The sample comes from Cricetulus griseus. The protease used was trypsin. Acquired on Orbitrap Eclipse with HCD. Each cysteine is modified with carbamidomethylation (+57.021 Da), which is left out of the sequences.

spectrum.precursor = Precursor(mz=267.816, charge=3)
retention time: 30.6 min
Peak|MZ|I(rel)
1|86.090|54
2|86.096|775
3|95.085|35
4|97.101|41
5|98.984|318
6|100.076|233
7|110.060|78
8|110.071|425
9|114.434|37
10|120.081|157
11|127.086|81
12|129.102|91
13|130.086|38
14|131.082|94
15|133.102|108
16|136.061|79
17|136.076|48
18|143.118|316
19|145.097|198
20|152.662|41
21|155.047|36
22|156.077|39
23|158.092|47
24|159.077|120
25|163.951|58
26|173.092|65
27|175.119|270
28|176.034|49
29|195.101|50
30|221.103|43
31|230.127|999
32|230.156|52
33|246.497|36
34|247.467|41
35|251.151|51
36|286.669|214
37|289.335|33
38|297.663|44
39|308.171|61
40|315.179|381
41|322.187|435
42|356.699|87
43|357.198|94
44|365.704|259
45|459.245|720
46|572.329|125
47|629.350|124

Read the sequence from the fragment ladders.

Precursor m/z = 267.816, charge = 3+, neutral mass = 800.426 Da.

With water plus a proton (19.018) as the starting point, the y ladder from the C-terminus reads:
y1 175.119: +156.101 = R
y2 322.187: +147.068 = F
y3 459.245: +137.058 = H
y4 572.329: +113.084 = L/I
y5 629.350: +57.021 = G
From the final y ion to the full peptide (MH+): 172.08 = a gap consistent with A + T

What the steps support is <gap 172.08>GLHFR; they leave the rest open. Each L may be isoleucine.

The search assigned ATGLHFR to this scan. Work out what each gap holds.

172.08 Da is AT, whose residues add up to 172.085.
Calculated mass 800.429 Da; observed 800.426 Da.

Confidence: very high
Identified fragments: y1 = 175.119; y2 = 322.187; y3 = 459.245; y3++ = 230.127; y4 = 572.329; y4++ = 286.669; y5 = 629.350; y5++ = 315.179; y6++ = 365.704; b2 = 173.092; y1-NH3 = 158.092; y6-H2O++ = 356.699; a2 = 145.097; internal TG-CO = 131.082; internal TG = 159.077; internal LH = 251.151; internal GLH = 308.171; immonium L/I = 86.096; immonium H = 110.071; immonium F = 120.081